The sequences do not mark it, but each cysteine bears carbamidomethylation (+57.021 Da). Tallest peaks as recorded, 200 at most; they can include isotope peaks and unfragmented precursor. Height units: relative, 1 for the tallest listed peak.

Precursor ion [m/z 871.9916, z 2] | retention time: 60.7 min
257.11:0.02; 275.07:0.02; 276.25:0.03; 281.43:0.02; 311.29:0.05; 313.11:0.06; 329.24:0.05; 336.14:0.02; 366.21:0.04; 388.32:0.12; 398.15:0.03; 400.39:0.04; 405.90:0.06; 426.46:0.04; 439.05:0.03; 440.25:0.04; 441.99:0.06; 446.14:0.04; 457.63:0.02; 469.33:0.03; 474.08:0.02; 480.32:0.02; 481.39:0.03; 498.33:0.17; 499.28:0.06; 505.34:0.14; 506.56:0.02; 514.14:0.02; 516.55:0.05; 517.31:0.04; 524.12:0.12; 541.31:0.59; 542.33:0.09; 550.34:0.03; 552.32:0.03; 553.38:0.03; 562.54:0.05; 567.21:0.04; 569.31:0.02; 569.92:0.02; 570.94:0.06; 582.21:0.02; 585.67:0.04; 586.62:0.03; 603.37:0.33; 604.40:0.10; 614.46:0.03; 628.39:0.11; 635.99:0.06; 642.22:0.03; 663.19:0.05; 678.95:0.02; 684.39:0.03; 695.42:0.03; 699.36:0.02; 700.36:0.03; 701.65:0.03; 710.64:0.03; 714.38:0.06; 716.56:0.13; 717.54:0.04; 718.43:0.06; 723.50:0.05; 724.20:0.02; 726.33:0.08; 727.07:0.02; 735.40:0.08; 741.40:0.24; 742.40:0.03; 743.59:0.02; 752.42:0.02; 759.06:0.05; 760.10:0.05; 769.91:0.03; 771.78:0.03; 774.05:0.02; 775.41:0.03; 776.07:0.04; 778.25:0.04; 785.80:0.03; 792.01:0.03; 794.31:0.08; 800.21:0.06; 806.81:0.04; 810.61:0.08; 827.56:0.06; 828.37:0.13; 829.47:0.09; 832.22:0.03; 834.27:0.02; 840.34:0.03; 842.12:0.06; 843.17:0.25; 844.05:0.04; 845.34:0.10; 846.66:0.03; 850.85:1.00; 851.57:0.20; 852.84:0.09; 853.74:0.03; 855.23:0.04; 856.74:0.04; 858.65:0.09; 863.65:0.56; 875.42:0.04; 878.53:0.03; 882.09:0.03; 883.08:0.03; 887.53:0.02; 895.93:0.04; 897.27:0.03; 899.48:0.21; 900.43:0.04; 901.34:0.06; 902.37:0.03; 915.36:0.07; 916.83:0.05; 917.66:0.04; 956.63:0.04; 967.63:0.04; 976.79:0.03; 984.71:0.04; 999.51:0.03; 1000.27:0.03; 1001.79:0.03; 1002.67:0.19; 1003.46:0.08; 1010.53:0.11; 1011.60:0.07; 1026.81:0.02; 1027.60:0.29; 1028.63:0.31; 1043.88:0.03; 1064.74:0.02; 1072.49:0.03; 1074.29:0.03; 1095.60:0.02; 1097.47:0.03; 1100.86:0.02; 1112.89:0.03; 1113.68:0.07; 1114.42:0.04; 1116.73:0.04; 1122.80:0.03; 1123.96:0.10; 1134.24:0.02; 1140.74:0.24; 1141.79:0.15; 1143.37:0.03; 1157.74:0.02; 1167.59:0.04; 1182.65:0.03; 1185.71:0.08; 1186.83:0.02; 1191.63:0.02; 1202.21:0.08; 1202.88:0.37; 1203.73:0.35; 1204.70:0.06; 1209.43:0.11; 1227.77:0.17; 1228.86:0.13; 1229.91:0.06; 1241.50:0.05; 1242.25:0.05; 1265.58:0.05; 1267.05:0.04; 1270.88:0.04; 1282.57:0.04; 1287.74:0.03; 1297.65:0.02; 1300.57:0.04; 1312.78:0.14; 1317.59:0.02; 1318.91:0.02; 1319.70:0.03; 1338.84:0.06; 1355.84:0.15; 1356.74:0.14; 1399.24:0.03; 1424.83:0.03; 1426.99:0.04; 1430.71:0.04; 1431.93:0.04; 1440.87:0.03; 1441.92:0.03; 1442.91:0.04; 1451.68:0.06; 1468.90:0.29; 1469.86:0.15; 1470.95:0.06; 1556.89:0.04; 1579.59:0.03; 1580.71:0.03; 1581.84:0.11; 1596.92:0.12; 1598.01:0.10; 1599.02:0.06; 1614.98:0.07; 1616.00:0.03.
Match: [+43.0058]-IRIDSLSAQLSQLQK 85%; or something else 15%
Formula: C74H131N23O25
Error: -0.0 ppm
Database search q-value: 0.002
Stretches of unproven order: R2-I3, S7-A8
Annotation: b4 541.31, y11 1202.88, y5 603.37, b13 1468.90, b9 1027.60, b6 741.40, b10 1140.74, b8 899.48, y9 1002.67, b11 1227.77, y4-H2O 498.33, b10 isotope 1141.79, b13 isotope 1469.86, b12 1355.84, b12 isotope 1356.74, y6 716.56, b11 isotope 1228.86, y3 388.32, b14 1596.92, b9-NH3 1010.53, b5 628.39, y5 isotope 604.40, b14 isotope 1598.01, b4 isotope 542.33, y14++ 794.31, b7-H2O 810.61, y11-NH3 1185.71, b9-NH3 isotope 1011.60, y7-NH3 827.56, b6-H2O 723.50, y6 isotope 717.54, b3 426.46, b8 isotope 900.43, b6 isotope 742.40, y11-NH3 isotope 1186.83

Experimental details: Organism(s): Mus musculus. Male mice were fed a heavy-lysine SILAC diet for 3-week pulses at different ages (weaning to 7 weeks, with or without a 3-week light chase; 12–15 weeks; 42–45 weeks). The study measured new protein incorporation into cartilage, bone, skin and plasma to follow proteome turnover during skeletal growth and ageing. For digestion, trypsin was used. The fragmentation method was CID. Fragments were measured at unit resolution, so match them within 0.5 m/z.